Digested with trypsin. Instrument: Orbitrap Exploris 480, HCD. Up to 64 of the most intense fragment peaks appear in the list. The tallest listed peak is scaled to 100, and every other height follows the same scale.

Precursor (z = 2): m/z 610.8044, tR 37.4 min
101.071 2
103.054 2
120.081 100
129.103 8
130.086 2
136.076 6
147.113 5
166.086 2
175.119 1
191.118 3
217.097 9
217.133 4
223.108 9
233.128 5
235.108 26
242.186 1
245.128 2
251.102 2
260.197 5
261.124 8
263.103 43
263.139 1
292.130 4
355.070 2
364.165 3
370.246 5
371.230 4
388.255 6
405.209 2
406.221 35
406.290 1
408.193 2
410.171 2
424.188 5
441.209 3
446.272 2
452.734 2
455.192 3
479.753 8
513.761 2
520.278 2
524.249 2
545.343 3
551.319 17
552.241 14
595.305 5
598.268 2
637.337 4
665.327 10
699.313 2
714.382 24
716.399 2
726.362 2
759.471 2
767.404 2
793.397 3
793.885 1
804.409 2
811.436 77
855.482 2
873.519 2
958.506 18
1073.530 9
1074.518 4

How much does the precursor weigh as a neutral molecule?
1219.594 Da, calculated as (m/z − 1.00728) × 2.

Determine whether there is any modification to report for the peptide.
No, there is none to report.

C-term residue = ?
The residue is lysine (K).

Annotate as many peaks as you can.
120.08	F immonium
811.44	y6+
263.10	b2+
406.22	y6++
235.11	a2+
714.38	y5+
958.51	y7+
551.32	y4+
665.33	PYYQL internal
1073.53	y8+
129.10	y1-H2O+
479.75	y7++
261.12	PY internal
136.08	Y immonium
388.26	y3+
424.19	PYY internal
233.13	PY-CO internal
260.20	y2+
147.11	y1+
370.25	y3-H2O+
371.23	y3-NH3+
292.13	YQ internal
217.13	FP-CO internal
455.19	YYQ internal
410.17	b3+
245.13	FP internal
101.07	Q immonium
130.09	y1-NH3+
408.19	FPY internal
242.19	y2-H2O+

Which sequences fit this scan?
FDFPYYQLK - 0.99

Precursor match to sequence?
Computed m/z 610.8030, giving +2.4 ppm error.